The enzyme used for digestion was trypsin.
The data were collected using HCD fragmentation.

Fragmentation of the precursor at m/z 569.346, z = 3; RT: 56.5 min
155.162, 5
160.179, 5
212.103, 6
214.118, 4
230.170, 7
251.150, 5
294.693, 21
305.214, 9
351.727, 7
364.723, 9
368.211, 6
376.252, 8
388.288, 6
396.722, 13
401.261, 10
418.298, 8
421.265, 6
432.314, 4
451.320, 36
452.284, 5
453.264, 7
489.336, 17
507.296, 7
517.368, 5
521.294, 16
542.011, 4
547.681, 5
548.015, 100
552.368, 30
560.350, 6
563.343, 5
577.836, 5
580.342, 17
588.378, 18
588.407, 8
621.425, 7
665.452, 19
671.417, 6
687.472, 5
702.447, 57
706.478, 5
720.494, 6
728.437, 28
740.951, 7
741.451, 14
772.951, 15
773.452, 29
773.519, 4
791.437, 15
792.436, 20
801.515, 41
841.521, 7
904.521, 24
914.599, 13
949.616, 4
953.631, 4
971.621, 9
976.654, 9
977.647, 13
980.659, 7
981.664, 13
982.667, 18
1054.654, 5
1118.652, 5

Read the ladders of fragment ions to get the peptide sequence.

Precursor: m/z 569.346; charge: 3+; neutral mass: 1705.016 Da.

y fragments, read from the C-terminus, starting with one water and one proton (19.018):
y1 451.320: +432.302 = K(+304.21)
y2 588.378: +137.058 = H
y4 792.436: +204.058 = maybe G + M(+15.99); order not shown
Taking the last y ion from MH+ leaves 913.59 = residues left unassigned

b series from the N-terminal end, starting value H+ (1.007):
b1 376.252: +375.245 = A with the terminal +304.21
b2 489.336: +113.084 = L/I
b3 588.407: +99.071 = V
b4 702.447: +114.040 = N
b5 801.515: +99.068 = V
b6 914.599: +113.084 = L/I
b7 971.621: +57.022 = G
b8 1118.652: +147.031 = M(+15.99)
How far from the last b ion to MH+ minus water? 569.36 = maybe H + K(+304.21); order not shown

The matching peptide is [TMTpro]-AIVNVIGM[Oxidation]HK[TMTpro]; 1705.021 Da is its calculated mass. Caveat: nothing in these steps tells L from I.

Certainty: 0.99
Ions assigned: 294.69 [y2 2+], 305.21 [intact tag], 364.72 [y4-CH4SO 2+], 368.21 [y3 2+], 376.25 [b1], 396.72 [y4 2+], 421.27 [y5-CH4SO 2+], 451.32 [y1], 453.26 [y5 2+], 489.34 [b2], 548.02 [prec-CH4SO 3+], 563.34 [prec-H2O 3+], 588.38 [y2], 588.41 [b3], 671.42 [y3-CH4SO], 702.45 [b4], 728.44 [y4-CH4SO], 773.52 [a5], 792.44 [y4], 801.52 [b5], 841.52 [y5-CH4SO], 914.60 [b6], 971.62 [b7], 1054.65 [b8-CH4SO], 1118.65 [b8]